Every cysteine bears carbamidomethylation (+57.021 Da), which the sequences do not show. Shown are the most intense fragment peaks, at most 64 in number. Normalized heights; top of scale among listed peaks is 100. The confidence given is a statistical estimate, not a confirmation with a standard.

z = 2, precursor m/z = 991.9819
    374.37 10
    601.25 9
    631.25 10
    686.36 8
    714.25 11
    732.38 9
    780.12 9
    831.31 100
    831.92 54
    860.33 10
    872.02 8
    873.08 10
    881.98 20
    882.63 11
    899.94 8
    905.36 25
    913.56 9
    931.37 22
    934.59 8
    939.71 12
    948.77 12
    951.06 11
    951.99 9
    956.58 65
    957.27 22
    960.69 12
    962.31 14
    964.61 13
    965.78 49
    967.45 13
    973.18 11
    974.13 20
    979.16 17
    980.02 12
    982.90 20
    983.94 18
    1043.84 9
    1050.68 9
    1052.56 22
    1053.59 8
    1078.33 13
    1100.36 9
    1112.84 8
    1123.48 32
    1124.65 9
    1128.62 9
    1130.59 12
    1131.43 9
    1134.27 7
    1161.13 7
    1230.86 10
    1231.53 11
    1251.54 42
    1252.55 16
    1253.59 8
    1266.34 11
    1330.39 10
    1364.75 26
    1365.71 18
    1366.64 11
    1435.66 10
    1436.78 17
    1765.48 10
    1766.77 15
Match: GYTPEAIQAFCEEIGVAK
Confidence in the match: high
Modified residues: only the fixed ones
Elemental formula: C88H135N21O29S
Calculated monoisotopic mass: 1981.9455 Da
Error: +1.9 ppm
Bond coverage: 8 of 17
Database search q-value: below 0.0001
Assignments: 831.31: y(15)^2, 1251.54: y(11), 1123.48: y(10), 1364.75: y(12), 905.36: y(8), 931.37: b(9), 1052.56: y(9), 881.98: y(16)^2, 982.90: precursor-18^2, 1365.71: y(12) 13C, 1252.55: y(11) 13C, 1078.33: b(10), 714.25: b(7)-18, 1435.66: y(13), 860.33: b(8), 1124.65: y(10) 13C, 732.38: b(7), 601.25: b(6)-18, 1053.59: y(9) 13C

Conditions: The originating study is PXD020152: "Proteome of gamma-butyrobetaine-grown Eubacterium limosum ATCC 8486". Species of origin: Eubacterium limosum. The sample: strain: ATCC 8486; genome: CP019962.1; material: cells; treatment: gamma-butyrobetaine as growth substrate; dose: 50 mM; medium: defined anaerobic low salt medium. The peptides come from proteins digested with trypsin. The spectra were recorded on Orbitrap Fusion. MS2 resolution: low (0.5 m/z tolerance).